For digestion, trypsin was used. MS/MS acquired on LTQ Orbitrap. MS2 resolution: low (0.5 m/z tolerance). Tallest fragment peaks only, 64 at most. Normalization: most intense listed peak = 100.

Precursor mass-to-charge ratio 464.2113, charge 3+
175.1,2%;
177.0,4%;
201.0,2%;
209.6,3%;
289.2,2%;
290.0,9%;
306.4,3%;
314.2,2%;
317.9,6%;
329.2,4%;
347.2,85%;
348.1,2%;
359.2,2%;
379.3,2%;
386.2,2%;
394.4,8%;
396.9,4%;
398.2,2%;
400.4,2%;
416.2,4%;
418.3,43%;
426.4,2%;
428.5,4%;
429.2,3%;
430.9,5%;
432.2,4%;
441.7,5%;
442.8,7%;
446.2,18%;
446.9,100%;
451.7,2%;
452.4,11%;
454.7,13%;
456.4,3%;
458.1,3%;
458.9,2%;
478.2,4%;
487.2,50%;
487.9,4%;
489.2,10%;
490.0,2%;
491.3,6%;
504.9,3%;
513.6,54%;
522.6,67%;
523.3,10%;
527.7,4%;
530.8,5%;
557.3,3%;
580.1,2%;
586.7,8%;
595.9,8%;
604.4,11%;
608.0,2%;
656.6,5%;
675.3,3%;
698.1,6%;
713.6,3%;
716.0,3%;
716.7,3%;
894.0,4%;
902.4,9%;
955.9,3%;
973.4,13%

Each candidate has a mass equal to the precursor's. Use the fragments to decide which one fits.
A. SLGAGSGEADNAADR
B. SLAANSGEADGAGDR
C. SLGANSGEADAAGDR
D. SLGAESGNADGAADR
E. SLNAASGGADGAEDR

C fits best. Matched fragment ions of the b and y series: 8 for A, 8 for B, 16 for C, 12 for D and 7 for E.

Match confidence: 0.99
Annotated peaks:
y1: 175.1
b2: 201.0
y2: 290.0
y3: 347.2
y4: 418.3
b11(2+): 487.2
y5: 489.2
b12-H2O(2+): 513.6
b12(2+): 522.6
y13(2+): 595.9
y6: 604.4
y7: 675.3
b10: 902.4
b11: 973.4